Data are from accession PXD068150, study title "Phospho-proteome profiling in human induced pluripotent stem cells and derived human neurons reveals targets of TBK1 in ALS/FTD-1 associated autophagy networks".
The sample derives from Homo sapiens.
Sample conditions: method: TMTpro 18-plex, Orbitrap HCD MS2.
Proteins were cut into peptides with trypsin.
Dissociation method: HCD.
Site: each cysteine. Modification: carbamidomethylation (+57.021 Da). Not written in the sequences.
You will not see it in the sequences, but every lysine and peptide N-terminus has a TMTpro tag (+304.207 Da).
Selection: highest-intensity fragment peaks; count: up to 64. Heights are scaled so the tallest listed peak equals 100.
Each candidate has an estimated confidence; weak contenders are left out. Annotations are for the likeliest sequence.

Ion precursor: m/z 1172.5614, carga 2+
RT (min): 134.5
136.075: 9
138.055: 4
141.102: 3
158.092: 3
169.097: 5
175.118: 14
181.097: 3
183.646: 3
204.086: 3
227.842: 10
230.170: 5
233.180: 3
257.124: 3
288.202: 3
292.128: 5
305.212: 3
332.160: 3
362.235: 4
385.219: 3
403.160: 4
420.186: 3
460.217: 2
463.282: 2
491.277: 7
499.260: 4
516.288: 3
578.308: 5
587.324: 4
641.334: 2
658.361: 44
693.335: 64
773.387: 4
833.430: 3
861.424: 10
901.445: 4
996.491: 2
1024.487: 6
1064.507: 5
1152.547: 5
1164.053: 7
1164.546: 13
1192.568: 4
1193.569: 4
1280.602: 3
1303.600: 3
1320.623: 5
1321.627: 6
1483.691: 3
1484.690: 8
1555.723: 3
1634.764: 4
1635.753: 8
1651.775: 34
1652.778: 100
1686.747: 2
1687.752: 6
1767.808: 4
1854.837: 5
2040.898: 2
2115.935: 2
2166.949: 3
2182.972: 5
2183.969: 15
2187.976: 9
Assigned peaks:
693.335 b4
658.361 y6
1651.775 y14
175.118 y1
1164.546 p-NH3++ 13C
861.424 b6
136.075 Y immonium
491.277 b2
1164.053 p-NH3++
1024.487 b7
1321.627 y11 13C
578.308 b3
1064.507 y9
1152.547 b8
292.128 internal-YQ
169.097 internal-PA
1320.623 y11
1193.569 y10 13C
901.445 y8
773.387 y7
362.235 b1
587.324 y5
499.260 y4-NH3
1634.764 y14-NH3
1192.568 y10
158.092 y1-NH3
420.186 internal-YQQ
1280.602 b9
288.202 y2
516.288 y4
141.102 internal-PA-CO
385.219 y3-NH3
305.212 intact tag
1483.691 y12
257.124 internal-QQ
1303.600 y11-NH3
833.430 a6
332.160 internal-PAY
996.491 a7
460.217 internal-PAYQ
1686.747 b12
641.334 y6-NH3
463.282 a2
Call: GESDPAYQQYQDAANNLR - very strong, 99%
Molecular formula: C93[13C]7H151N27[15N]2O36
Bond coverage: 15 of 17
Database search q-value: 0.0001
Protein's organism: Homo sapiens
Precursor neutral mass: 2343.108 Da
Order not shown by the fragments: P5-A6